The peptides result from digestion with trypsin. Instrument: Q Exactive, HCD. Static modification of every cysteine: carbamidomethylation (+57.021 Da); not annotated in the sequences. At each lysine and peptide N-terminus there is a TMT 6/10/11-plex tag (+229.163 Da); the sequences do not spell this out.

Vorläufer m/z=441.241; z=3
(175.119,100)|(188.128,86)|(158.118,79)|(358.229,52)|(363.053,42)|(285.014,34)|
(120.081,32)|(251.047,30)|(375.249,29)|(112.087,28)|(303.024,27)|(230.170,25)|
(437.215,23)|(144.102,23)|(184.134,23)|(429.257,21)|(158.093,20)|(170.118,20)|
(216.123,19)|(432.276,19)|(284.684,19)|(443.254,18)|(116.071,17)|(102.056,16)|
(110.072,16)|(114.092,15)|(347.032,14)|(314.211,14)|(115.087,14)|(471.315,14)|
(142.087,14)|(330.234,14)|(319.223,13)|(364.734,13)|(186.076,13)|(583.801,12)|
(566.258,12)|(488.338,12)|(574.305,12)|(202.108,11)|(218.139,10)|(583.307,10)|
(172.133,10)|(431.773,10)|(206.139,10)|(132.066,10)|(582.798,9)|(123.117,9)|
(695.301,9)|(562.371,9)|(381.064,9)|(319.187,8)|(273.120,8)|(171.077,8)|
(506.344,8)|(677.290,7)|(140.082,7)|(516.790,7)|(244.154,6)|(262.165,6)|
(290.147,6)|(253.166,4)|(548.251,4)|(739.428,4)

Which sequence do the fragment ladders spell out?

The precursor is at m/z 441.241, its charge is 3+, and its neutral mass is 1320.701 Da.

y series, read from the C-terminus, beginning at water plus a proton (19.018):
y1 175.119: +156.101 = R
y2 290.147: +115.028 = D
y3 437.215: +147.068 = F
y4 566.258: +129.043 = E
y5 695.301: +129.043 = E
Final y -> MH+: 626.41 = unidentified residues

b ladder from the N-terminus, baseline proton = 1.007:
b1 358.229: +357.222 = Q with the terminal +229.16
b2 471.315: +113.086 = L/I

The complement of y 695.301 lies 156.10 from b 471.315: R

QLREEFDR, calculated mass 1320.699 Da, is the peptide that was matched. The ladders do not distinguish L from I.

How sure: very strong, 99%
Fragment ions: 175.119 is y1 | 290.147 is y2 | 437.215 is y3 | 566.258 is y4 | 695.301 is y5 | 358.229 is b1 | 471.315 is b2 | 314.211 is b3^2 | 443.254 is b5^2 | 516.790 is b6^2 | 574.305 is b7^2 | 158.093 is y1-17 | 273.120 is y2-17 | 548.251 is y4-18 | 677.290 is y5-18 | 739.428 is b4-17 | 330.234 is a1 | 102.056 is imm E | 112.087 is imm R-17 | 120.081 is imm F | 230.170 is intact tag